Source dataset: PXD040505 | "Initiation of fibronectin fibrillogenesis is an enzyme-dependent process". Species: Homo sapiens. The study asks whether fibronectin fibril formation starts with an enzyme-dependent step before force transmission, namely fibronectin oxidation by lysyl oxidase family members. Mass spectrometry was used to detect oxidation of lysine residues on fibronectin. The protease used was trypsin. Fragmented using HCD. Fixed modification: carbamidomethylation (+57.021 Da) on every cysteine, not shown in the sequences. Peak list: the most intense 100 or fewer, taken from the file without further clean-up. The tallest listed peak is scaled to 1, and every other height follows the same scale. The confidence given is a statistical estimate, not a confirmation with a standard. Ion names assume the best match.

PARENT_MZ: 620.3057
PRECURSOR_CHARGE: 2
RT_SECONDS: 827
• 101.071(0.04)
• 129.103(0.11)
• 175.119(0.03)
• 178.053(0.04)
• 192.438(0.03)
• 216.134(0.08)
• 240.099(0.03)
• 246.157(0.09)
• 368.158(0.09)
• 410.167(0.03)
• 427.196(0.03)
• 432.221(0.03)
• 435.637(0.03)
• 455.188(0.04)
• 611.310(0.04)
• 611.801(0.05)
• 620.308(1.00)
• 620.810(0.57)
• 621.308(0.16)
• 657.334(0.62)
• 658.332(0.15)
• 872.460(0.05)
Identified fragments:
y1 +R: 175.12
y2 +A: 246.16
y4 +GE: 432.22
y6 +PQ: 657.33
y8 +SK: 872.46
b2 +[-17.0265]-QQ: 240.10
b3 +Q: 368.16
b4 +S: 455.19
a4: 427.20
prec-18(2+): 611.31
prec-17(2+): 611.80
prec(2+): 620.31
int SK: 216.13
Q immonium: 101.07
prec(2+) 13C: 620.81
prec(2+) 13C2: 621.31
y6 13C: 658.33
Likeliest peptide: [-17.0265]-QQQSKPQGEAR
How sure: very strong, 99%
Modifications: cyclisation to pyroglutamate on the N-terminus; Elemental formula: C50H82N18O19; Monoisotopic mass: 1238.6004 Da; Matched intensity: 93%; Cleavages seen: 7 of 10; Organism: Homo sapiens; Measured neutral mass: 1238.597 Da